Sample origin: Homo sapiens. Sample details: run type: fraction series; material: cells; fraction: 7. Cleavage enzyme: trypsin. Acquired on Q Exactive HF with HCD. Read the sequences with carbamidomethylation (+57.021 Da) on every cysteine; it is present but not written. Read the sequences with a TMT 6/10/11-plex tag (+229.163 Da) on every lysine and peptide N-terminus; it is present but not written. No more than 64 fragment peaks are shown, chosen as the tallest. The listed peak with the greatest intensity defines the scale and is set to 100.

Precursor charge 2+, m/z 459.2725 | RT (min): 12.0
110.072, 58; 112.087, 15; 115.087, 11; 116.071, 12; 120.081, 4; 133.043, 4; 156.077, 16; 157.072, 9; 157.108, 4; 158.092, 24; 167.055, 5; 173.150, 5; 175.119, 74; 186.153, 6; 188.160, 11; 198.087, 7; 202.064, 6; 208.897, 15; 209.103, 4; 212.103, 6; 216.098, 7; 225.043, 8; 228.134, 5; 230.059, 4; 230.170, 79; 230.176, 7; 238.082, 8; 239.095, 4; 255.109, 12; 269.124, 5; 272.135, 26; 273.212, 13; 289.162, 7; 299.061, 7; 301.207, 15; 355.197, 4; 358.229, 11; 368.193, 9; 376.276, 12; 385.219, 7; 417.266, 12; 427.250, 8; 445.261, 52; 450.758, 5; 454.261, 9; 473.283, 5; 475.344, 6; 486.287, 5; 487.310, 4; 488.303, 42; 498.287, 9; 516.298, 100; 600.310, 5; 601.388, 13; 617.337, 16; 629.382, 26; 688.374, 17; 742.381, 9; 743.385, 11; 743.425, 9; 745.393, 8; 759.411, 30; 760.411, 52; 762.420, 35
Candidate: AGSALNR [secure, 99%]
Molecular formula: C35[13C]4H69N12[15N]O12; Explained intensity: 58%; Cleavages seen: 6 of 6; Precursor neutral mass: 916.530 Da
Identified fragments:
m/z 175.119: y1 +R
m/z 289.162: y2 +N
m/z 473.283: y4 +AL
m/z 617.337: y6 +GS
m/z 301.207: b1 +A
m/z 358.229: b2 +G
m/z 445.261: b3 +S
m/z 516.298: b4 +A
m/z 629.382: b5 +L
m/z 743.425: b6 +N
m/z 157.108: y1-H2O
m/z 158.092: y1-NH3
m/z 272.135: y2-NH3
m/z 385.219: y3-NH3
m/z 600.310: y6-NH3
m/z 427.250: b3-H2O
m/z 498.287: b4-H2O
m/z 273.212: a1
m/z 417.266: a3
m/z 488.303: a4
m/z 601.388: a5
m/z 450.758: p-NH3^2
m/z 198.087: internal GSA-H2O
m/z 216.098: internal GSA
m/z 228.134: internal LN
m/z 112.087: imm. R-NH3
m/z 230.170: whole tag